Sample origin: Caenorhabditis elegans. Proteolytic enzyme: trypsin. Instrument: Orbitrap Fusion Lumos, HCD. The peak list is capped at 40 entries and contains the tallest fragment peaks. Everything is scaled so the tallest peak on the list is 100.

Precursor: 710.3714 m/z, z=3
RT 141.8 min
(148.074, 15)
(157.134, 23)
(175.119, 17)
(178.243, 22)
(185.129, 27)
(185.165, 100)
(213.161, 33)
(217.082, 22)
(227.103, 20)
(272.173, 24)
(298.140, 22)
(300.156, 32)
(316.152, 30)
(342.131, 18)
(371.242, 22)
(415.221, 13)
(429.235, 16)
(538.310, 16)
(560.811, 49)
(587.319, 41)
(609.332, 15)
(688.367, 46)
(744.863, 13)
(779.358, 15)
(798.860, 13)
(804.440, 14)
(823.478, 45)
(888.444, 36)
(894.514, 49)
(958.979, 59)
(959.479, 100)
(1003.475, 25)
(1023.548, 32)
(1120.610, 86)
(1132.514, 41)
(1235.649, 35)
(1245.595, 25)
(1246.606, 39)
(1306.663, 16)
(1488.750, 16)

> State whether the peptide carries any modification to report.
No reportable modification.

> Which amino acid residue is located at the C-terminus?
Arginine, i.e. R.

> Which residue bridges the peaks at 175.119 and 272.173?
The gap is 97.054, which matches proline (P), residue mass 97.053.

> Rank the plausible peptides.
VITDVLDKLEDEATSEVPR, confident, 99%

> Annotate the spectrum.
y1 +R: 175.119
y2 +P: 272.173
y3 +V: 371.242
y5 +SE: 587.319
y6 +T: 688.367
y8 +EA: 888.444
y9 +D: 1003.475
y10 +E: 1132.514
y11 +L: 1245.595
y13++ +DK: 744.863
y17++: 958.979
b2 +VI: 213.161
b4 +TD: 429.235
a2: 185.165
int. TDV-H2O: 298.140
int. TDV: 316.152
y17++ isotope: 959.479

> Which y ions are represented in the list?
y1, y2, y3, y5, y6, y8, y9, y10, y11, y13 and y17.